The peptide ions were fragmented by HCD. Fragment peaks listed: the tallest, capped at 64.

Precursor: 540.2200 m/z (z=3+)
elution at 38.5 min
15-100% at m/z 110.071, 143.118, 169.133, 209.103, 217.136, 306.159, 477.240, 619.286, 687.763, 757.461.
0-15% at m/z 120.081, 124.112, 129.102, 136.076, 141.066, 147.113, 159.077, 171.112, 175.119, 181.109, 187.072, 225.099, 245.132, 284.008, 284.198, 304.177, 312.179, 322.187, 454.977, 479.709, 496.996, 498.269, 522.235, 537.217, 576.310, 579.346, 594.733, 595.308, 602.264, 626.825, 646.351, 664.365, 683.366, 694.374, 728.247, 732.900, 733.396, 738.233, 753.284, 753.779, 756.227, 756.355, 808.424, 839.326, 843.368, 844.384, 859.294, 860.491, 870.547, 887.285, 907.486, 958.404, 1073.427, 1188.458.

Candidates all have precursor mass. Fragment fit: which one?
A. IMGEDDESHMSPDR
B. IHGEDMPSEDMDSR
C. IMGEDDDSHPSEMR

C fits best.

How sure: almost certain
Labelled peaks: y(5) (619.286), a(2) (217.136), y(12)++ (687.763), y(2) (306.159), imm H (110.071), y(1) (175.119), y(13)++ 13C (753.779), y(13)++ (753.284), y(9)++ (537.217), y(10)++ (594.733), y(4) (522.235), b(2) (245.132), internal-SH (225.099), y(5)-NH3 (602.264), internal-GE (187.072), y(8) (958.404), y(10) (1188.458), y(8)++ (479.709), internal-GE-CO (159.077), y(9) (1073.427)